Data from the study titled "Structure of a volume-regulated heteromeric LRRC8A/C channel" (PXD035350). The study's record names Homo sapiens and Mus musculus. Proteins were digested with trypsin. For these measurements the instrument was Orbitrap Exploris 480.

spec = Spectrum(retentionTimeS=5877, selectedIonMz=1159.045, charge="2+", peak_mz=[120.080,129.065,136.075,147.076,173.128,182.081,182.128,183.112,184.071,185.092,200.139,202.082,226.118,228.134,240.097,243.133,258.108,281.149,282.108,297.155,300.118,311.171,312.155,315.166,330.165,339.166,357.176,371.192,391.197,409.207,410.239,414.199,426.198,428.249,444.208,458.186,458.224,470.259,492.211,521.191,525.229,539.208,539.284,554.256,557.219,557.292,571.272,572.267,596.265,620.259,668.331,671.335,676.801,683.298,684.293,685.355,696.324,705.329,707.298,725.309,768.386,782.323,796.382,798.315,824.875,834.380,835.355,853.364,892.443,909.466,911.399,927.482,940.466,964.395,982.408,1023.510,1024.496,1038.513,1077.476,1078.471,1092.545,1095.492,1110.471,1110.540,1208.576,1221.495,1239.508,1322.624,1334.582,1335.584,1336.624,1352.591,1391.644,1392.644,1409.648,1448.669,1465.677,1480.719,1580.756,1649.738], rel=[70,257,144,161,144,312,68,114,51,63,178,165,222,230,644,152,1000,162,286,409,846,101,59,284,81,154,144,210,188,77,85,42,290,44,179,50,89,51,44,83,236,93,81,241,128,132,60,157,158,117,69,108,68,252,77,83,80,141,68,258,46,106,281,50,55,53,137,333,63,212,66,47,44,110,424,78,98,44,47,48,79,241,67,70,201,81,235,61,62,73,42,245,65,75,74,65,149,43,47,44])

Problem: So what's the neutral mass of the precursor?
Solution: Subtract 1.00728 from the m/z and multiply the result by 2: 2316.075 Da.

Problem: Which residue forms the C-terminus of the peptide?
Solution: Tyrosine (Y).

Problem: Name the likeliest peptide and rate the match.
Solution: EQPSDPQAEQELINSIEQVY
Estimated probability: 99%
Could also be: none close

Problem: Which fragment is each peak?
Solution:
136.075  imm Y
182.081  y1
240.097  b2-H2O
258.108  b2
281.149  y2
282.108  int(PSD-H2O)
297.155  int(PQA)
300.118  int(PSD)
312.155  int(SIE-H2O)
315.166  int(INS)
330.165  int(SIE)
339.166  int(EQV-H2O)
357.176  int(EQV)
371.192  int(QEL)
391.197  y3-H2O
409.207  y3
426.198  int(PQAE)
428.249  int(LINS)
444.208  int(NSIE)
458.186  int(AEQE)
458.224  int(SIEQ)
470.259  int(ELIN)
525.229  int(PSDPQ)
539.208  b5-H2O
554.256  int(PQAEQ)
557.219  b5
596.265  int(PSDPQA)
683.298  int(PQAEQE)
782.323  b7
835.355  b8-H2O
853.364  b8
964.395  b9-H2O
982.408  b9
1110.471  b10
1221.495  b11-H2O
1239.508  b11
1334.582  b12-H2O
1335.584  b12-H2O isotope
1352.591  b12
1465.677  b13
1649.738  b15-NH3

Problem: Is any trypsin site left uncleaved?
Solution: No.